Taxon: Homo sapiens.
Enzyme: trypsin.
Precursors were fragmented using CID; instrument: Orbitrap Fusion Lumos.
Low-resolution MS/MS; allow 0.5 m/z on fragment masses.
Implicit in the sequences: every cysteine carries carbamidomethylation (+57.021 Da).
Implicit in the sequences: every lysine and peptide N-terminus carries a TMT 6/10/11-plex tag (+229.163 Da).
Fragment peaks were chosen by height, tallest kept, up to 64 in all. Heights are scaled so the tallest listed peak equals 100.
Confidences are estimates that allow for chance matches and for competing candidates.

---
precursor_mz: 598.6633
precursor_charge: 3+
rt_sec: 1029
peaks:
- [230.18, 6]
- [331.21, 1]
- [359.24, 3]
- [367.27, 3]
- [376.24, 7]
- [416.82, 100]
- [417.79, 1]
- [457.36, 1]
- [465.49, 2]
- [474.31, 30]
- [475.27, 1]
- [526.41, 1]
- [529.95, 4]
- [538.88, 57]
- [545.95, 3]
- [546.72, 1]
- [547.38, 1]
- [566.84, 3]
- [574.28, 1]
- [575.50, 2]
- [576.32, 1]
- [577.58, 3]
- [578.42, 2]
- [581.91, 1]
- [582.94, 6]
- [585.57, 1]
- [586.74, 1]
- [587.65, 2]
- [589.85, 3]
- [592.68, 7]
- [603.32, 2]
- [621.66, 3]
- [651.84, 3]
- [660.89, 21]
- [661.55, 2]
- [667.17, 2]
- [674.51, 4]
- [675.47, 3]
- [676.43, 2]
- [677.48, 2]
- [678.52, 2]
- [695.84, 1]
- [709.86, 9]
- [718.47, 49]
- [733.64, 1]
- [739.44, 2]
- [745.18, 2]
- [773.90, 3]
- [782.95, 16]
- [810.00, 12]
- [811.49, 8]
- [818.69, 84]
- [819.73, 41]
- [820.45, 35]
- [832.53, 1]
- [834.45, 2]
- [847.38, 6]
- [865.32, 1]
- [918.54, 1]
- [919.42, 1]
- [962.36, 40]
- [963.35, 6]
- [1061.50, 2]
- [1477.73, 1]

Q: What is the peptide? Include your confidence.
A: EDEDEDVKK - 99%

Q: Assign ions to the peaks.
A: 367.27 -> y2^2 | 376.24 -> y1 | 416.82 -> y3^2 | 474.31 -> b2 or y4^2 | 529.95 -> y5-H2O^2 | 538.88 -> y5^2 | 592.68 -> parent-H2O^3 | 603.32 -> b3 | 660.89 -> y7^2 | 718.47 -> y8^2 | 847.38 -> b5 | 962.36 -> b6 | 963.35 -> b6 M+1 | 1061.50 -> b7

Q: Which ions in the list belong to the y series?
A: y1, y2, y3, y5, y7 and y8.

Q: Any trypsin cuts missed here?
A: 1 missed, following K8.

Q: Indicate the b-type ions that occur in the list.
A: b3, b5, b6 and b7.

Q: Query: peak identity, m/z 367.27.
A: That peak, m/z 367.27, is y2^2: the last 2 residues (KK), charge 2+.